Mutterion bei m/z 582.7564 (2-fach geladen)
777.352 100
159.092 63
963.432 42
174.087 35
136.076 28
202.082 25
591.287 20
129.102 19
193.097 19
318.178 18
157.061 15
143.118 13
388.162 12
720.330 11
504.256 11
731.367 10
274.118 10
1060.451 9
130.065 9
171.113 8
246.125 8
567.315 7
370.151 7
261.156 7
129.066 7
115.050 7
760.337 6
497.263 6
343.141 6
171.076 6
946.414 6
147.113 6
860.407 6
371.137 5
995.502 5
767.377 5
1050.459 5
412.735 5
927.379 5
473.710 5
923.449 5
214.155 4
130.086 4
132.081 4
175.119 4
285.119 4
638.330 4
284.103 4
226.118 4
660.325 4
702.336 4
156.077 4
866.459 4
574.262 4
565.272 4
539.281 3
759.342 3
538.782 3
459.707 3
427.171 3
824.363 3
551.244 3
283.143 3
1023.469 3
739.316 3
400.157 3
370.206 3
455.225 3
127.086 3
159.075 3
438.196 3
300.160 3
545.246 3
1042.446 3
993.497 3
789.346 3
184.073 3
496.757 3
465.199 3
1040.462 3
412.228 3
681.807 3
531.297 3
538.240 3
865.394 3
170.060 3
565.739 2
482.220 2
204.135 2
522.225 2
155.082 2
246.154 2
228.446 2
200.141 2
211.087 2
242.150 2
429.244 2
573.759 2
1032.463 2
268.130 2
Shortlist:
1. NSWGESWGNK (99%)
Chemical formula: C51H69N15O17
Calculated mass: 1163.4996 Da
Mass error: -1.1 ppm
Explained intensity: 56%
Bond coverage: 9 of 9
Source protein: Cathepsin K (Ctsk, O35186)
Species: Rattus norvegicus
Marked peaks:
mz,ion
147.113,y1
261.156,y2
318.178,y3
504.256,y4
591.287,y5
720.330,y6
777.352,y7
963.432,y8
482.220,y8++
1050.459,y9
202.082,b2
388.162,b3
129.102,y1-H2O
130.086,y1-NH3
574.262,y5-NH3
759.342,y7-H2O
946.414,y8-NH3
473.710,y8-NH3++
1032.463,y9-H2O
184.073,b2-H2O
370.151,b3-H2O
371.137,b3-NH3
427.171,b4-H2O
174.087,a2
246.125,internal SW-CO
274.118,internal SW
159.092,Imm-W

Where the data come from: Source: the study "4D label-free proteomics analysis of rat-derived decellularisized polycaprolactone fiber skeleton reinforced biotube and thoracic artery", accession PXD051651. The sample under study is from Rattus norvegicus. The study profiles the proteins in two decellularized rat-derived scaffolds to judge their capacity to induce vascular regeneration as vascular grafts. It compares a decellularized polycaprolactone fiber skeleton reinforced biotube with decellularized thoracic artery using label-free proteomics. The sample: material: decellularized polycaprolactone fiber reinforced biotube. Digested with trypsin. Precursors were fragmented using HCD; instrument: Orbitrap Fusion.